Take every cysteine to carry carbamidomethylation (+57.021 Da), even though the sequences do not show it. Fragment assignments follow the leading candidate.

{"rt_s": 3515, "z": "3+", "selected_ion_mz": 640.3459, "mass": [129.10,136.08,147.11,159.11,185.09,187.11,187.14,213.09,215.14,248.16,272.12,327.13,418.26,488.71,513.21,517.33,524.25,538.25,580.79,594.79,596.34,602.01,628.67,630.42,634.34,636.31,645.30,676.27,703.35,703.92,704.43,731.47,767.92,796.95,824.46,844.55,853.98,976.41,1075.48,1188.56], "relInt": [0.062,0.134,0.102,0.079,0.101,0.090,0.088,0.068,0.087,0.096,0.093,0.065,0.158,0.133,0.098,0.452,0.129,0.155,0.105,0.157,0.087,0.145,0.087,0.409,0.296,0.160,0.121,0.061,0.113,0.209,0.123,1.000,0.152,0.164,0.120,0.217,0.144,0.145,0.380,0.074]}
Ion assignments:
- 731.47: y(7)
- 517.33: y(5)
- 630.42: y(6)
- 1075.48: b(9)
- 634.34: precursor-H2O+++
- 844.55: y(8)
- 636.31: b(11)-H2O++
- 418.26: y(4)
- 594.79: b(10)++
- 538.25: b(9)++
- 976.41: b(8)
- 488.71: b(8)++
- 645.30: b(11)++
- 824.46: y(15)++
- 147.11: y(1)
- 248.16: y(2)
- 272.12: b(2)
- 187.14: internal LT-CO
- 215.14: internal LT
- 1188.56: b(10)
- 129.10: y(1)-H2O
- 676.27: b(5)
Sequences that fit:
- (carb)-DLPFCKGDVLTIVAVTK | very high
Modified residues: carbamylation on the N-terminus
Mass error: -3.9 ppm
Share of listed intensity explained: 69%
Organism: Homo sapiens
Residues whose order the peaks leave open: D1-L2, P3-C5, K6-D8, A14-V15

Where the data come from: Sample: Homo sapiens. The peptide ions were fragmented by HCD.